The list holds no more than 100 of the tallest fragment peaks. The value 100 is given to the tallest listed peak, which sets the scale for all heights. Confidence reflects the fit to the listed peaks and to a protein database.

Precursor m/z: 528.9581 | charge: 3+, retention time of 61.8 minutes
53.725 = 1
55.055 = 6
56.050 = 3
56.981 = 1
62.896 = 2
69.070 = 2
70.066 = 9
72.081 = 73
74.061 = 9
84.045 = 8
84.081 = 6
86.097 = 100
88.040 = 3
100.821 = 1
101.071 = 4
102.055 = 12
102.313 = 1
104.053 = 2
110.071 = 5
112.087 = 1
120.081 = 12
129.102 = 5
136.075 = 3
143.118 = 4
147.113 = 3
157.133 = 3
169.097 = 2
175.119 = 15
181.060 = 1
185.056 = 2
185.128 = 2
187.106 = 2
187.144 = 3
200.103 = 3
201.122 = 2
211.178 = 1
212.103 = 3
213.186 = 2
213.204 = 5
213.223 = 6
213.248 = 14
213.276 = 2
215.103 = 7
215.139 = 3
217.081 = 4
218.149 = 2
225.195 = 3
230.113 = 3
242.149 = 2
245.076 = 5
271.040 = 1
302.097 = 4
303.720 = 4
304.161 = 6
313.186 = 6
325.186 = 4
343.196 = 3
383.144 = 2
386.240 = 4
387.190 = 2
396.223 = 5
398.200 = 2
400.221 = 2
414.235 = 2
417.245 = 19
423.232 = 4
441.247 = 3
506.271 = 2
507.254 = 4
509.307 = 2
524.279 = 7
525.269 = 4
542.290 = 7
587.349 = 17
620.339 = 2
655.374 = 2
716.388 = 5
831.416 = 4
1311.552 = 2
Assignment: QAIQTLVDEGILER - 99%
Modified residues: none
Molecular formula: C68H117N19O24
Calculated monoisotopic mass: 1583.8519 Da
Precursor error: +0.4 ppm
Intensity explained: 72%
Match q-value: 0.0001
Source protein: GntR family (MngR) (FTRO_0060680, A0A3F3H4G2)
Taxon: Fructobacillus tropaeoli
Residues whose order the peaks leave open: Q1-A2, G10-I11
Peak identities: 72.081 (V immonium); 74.061 (T immonium); 84.045 (E-H2O immonium); 86.097 (L/I immonium); 88.040 (D immonium); 101.071 (a1); 102.055 (E immonium); 112.087 (R-NH3 immonium); 157.133 (AI-CO internal); 175.119 (y1); 185.128 (AI internal); 187.106 (VD-CO internal); 187.144 (TL-CO internal); 200.103 (b2); 212.103 (QT-H2O internal); 215.103 (VD internal); 215.139 (TL internal); 217.081 (DE-CO internal); 230.113 (QT internal); 242.149 (IQ internal); 245.076 (DE internal); 302.097 (DEG internal); 304.161 (y2); 313.186 (b3); 325.186 (IQT-H2O internal); 343.196 (IQT internal); 400.221 (y3-NH3); 414.235 (AIQT internal); 417.245 (y3); 423.232 (b4-H2O); 441.247 (b4); 524.279 (b5-H2O); 525.269 (b5-NH3); 542.290 (b5); 587.349 (y5); 655.374 (b6); 716.388 (y6); 831.416 (y7)

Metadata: Organism of origin: Fructobacillus tropaeoli. Recorded for this sample: strain: CRL 2034; material: cell-free extract; medium: MRSf; time: 24 h growth; extract: size-exclusion chromatography selenium peak fraction, trypsin digest. Enzymatic digestion was performed using trypsin. The mass spectrometer used was Q Exactive HF, with HCD as the fragmentation method.